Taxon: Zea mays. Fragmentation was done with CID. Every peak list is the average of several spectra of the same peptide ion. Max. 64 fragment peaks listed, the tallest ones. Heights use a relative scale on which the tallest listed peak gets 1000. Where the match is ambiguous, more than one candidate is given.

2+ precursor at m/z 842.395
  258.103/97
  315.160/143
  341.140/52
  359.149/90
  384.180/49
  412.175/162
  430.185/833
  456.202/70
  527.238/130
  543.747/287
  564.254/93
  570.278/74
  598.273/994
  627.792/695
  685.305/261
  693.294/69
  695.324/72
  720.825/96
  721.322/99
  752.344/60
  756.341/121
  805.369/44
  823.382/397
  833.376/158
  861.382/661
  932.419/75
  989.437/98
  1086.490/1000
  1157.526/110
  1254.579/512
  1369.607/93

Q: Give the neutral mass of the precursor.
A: Taking the proton mass 1.00728 off the m/z and then multiplying by 2 gives 1682.775 Da.

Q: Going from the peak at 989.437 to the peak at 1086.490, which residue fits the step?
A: The difference is 97.053, which corresponds to proline (P), residue mass 97.053.

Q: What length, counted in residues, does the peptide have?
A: 18 amino acid residues.

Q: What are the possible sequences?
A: ATAADPAPGAPAENSTDK
Chance of being right: 0.99

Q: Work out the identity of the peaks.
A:
564.25: y5
693.29: y6 +E
861.38: y8 +PA
932.42: y9 +A
989.44: y10 +G
1086.49: y11 +P
543.75: y11 2+
1157.53: y12 +A
1254.58: y13 +P
627.79: y13 2+
1369.61: y14 +D
685.31: y14 2+
720.83: y15 2+ +A
756.34: y16 2+ +A
315.16: b4
430.19: b5 +D
527.24: b6 +P
598.27: b7 +A
695.32: b8 +P
752.34: b9 +G
823.38: b10 +A
412.18: b5-H2O
805.37: b10-H2O
570.28: a7
833.38: precursor-H2O 2+
258.10: internal AAD
359.15: internal TAAD
721.32: y15 2+ M+1